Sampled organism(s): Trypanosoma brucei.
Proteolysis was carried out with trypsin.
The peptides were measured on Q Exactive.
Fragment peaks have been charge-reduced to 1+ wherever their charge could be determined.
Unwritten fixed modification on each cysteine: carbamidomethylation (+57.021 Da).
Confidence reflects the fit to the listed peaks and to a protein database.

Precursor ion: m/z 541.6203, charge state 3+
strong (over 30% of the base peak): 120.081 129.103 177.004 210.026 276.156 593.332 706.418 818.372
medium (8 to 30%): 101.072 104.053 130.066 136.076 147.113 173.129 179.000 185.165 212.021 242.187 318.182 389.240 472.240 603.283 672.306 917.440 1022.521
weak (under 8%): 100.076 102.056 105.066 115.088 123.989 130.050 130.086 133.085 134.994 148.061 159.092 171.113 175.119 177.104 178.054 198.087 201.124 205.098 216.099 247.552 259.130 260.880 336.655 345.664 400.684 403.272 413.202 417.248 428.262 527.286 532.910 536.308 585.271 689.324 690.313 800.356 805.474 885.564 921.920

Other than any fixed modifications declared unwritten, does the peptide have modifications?
No modification to report.

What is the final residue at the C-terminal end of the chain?
E, that is, glutamate.

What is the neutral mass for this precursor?
Multiplying (m/z − 1.00728) by 3 gives a neutral mass of 1621.839 Da.

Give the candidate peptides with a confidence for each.
KDDLMSQVLGFIKE (secure)

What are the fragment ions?
818.37,b7
593.33,y5
276.16,y2
120.08,imm. F
706.42,y6
603.28,b5
318.18,internal LGF
917.44,b8
242.19,internal IK
472.24,b4
130.07,y2-NH3(2+)
101.07,imm. Q
672.31,b6-H2O
389.24,y3
104.05,imm. M
805.47,y7
216.10,internal SQ
690.31,b6
536.31,y4
148.06,y1
336.66,b6-H2O(2+)
800.36,b7-H2O
102.06,imm. E
171.11,internal LG
417.25,internal VLGF
400.68,b7-H2O(2+)
259.13,y2-NH3
198.09,internal SQ-H2O
177.10,internal GF-CO
205.10,internal GF
585.27,b5-H2O
345.66,b6(2+)
130.05,y1-H2O

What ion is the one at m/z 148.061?
At m/z 148.061: y1, corresponding to the last residue (E), charge 1+.

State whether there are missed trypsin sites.
Yes, 2; the enzyme did not cut after K1 and K13.

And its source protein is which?
Small GTPase (Tb11.01.6670, Q381T2), residues 186 to 199.